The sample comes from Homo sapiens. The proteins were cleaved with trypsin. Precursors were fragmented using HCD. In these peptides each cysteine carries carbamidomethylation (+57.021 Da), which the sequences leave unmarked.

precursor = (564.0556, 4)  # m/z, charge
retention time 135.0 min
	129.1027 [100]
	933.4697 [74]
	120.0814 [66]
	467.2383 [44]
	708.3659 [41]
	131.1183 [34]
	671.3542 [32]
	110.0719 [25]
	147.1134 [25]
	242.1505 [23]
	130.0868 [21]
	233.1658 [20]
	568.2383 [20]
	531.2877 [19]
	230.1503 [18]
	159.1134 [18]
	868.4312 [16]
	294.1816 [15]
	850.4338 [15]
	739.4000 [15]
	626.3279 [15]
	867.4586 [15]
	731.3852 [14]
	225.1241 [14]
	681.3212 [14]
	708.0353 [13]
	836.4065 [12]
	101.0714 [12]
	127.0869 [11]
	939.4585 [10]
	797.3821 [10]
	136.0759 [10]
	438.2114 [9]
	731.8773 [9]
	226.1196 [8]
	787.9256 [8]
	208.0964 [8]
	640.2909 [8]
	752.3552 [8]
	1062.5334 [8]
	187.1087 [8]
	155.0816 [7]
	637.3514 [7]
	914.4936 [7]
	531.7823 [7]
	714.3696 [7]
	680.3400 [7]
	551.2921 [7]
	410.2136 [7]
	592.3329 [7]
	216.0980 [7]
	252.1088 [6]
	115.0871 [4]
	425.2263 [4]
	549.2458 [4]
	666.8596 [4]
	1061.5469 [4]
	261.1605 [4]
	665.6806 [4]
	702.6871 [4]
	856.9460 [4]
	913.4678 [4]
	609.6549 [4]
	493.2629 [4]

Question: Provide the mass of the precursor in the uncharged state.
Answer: The expression (m/z − 1.00728) × 4 evaluates to 2252.193 Da.

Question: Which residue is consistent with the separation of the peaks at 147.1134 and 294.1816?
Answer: Here the gap is 147.0682, a match for phenylalanine (F) with its residue mass of 147.0684.

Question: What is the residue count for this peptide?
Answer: It has 20 residues.

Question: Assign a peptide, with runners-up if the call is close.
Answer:
#1 IQSVNHIEGLTKPGEENLFK - 99%

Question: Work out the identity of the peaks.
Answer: 147.1134 (y(1)+ +K), 294.1816 (y(2)+ +F), 261.1605 (y(4)++ +NL), 836.4065 (y(7)+ +GEE), 933.4697 (y(8)+ +P), 467.2383 (y(8)++), 531.2877 (y(9)++ +K), 666.8596 (y(12)++ +GLT), 731.3852 (y(13)++ +E), 787.9256 (y(14)++ +I), 913.4678 (y(16)++ +NH), 671.3542 (y(18)+++ +SV), 242.1505 (b(2)+ +IQ), 129.1027 (y(1)-H2O+), 130.0868 (y(1)-NH3+), 225.1241 (b(2)-NH3+), 127.0869 (internal PG-CO), 155.0816 (internal PG), 159.1134 (internal SV-CO), 187.1087 (internal SV), 216.0980 (internal QS), 230.1503 (internal TK), 252.1088 (internal NH), 438.2114 (internal SVNH), 640.2909 (internal PGEENL), 101.0714 (immonium Q), 110.0719 (immonium H), 120.0814 (immonium F)

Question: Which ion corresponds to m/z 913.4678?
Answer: Assignment for m/z 913.4678: y(16)++, i.e. the last 16 residues (NHIEGLTKPGEENLFK), charge 2+.